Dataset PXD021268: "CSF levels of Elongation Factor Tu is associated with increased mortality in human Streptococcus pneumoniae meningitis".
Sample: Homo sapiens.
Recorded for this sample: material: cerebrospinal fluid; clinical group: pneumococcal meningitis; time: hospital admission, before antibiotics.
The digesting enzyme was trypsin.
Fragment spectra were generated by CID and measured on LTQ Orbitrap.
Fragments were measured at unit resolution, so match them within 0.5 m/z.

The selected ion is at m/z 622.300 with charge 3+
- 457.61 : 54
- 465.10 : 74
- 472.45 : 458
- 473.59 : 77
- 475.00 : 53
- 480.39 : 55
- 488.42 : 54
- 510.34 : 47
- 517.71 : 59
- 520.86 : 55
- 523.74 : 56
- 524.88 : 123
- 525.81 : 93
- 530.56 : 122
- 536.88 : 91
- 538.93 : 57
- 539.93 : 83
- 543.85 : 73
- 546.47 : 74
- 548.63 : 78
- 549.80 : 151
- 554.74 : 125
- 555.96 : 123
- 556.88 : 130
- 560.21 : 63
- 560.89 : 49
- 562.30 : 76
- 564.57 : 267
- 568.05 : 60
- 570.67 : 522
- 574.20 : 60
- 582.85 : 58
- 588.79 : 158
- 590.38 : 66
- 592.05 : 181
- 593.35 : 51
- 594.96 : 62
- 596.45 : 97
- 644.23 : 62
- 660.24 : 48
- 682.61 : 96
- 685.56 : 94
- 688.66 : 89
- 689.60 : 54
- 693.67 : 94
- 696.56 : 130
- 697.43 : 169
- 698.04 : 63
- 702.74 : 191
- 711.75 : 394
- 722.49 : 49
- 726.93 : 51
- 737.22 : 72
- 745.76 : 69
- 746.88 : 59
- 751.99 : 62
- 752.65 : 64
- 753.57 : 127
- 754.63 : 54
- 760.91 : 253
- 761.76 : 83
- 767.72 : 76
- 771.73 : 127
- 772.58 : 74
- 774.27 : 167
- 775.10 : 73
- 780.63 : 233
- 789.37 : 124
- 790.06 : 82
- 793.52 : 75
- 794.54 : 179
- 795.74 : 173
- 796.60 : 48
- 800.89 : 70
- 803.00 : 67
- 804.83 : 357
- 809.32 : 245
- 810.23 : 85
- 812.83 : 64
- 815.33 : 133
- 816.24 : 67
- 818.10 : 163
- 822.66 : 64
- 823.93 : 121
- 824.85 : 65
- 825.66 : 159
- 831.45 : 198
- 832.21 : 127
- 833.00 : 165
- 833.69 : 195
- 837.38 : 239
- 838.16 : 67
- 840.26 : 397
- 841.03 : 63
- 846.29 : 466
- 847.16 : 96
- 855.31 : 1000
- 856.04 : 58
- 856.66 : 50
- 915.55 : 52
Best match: GVTSVSQIFHSPDLAIR and a potassium ion in place of a proton (+37.956 Da), position not fixed by the fragments
Assignment confidence: 90%
Other contenders: nothing close
From protein: Plasma protease C1 inhibitor (SERPING1, P05155)
Explained peaks: 472.45 [y4], 809.32 [y7], 711.75 [y12^2], 760.91 [y13^2], 804.83 [y14^2], 855.31 [y15^2], 570.67 [y15^3], 697.43 [b13^2], 789.37 [b15^2], 846.29 [b16^2], 473.59 [y4 isotope], 810.23 [y7 isotope]